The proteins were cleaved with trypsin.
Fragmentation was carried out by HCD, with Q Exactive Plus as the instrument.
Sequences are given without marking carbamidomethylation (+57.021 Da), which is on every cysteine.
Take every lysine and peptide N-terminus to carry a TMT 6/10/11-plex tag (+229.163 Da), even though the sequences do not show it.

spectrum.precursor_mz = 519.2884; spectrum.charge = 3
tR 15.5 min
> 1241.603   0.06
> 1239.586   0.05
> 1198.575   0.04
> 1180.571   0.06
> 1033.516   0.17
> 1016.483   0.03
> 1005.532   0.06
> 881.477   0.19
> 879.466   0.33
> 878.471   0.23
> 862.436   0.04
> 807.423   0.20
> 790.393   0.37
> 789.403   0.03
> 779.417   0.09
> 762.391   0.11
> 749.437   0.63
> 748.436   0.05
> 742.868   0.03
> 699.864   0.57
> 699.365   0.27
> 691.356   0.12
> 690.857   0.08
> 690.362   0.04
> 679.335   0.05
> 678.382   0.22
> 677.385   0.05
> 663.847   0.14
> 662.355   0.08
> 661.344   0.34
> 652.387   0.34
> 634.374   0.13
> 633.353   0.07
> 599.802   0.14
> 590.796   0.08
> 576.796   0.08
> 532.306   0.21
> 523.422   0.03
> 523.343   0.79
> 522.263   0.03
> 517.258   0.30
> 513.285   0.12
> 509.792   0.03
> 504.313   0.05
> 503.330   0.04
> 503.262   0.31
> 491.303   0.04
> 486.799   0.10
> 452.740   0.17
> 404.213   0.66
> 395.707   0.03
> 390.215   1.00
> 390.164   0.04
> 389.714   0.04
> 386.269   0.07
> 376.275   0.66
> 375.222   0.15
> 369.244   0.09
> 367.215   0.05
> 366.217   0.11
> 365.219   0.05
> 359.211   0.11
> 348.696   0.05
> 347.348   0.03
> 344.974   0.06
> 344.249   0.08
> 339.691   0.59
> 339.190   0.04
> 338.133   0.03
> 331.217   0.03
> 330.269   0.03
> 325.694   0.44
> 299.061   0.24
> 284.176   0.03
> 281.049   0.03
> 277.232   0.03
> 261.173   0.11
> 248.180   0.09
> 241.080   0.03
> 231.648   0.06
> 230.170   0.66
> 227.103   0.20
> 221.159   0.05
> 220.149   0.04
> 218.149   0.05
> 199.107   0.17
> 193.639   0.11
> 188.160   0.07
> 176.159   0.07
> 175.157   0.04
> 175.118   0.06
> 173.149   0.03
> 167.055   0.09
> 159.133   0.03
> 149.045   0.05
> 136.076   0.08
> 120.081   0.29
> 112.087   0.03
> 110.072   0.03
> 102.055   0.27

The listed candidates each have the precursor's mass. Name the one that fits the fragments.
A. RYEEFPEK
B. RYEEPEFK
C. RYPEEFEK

Answer: B, RYEEPEFK.

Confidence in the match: 99%
Assigned peaks:
102.055,E immonium
112.087,R-NH3 immonium
120.081,F immonium
136.076,Y immonium
193.639,b1++
199.107,internal EP-CO
227.103,internal EP
230.170,whole tag
339.691,b3++
366.217,y4-H2O++
375.222,y4++
376.275,y1
386.269,b1
404.213,b4++
452.740,b5++
513.285,precursor-H2O+++
517.258,b6++
523.343,y2
532.306,b2-NH3
576.796,y7-H2O++
590.796,b7++
634.374,y3-H2O
652.387,y3
661.344,b3-NH3
678.382,b3
749.437,y4
789.403,b4-H2O
790.393,b4-NH3
807.423,b4
878.471,y5
1016.483,b6-NH3
1033.516,b6
1180.571,b7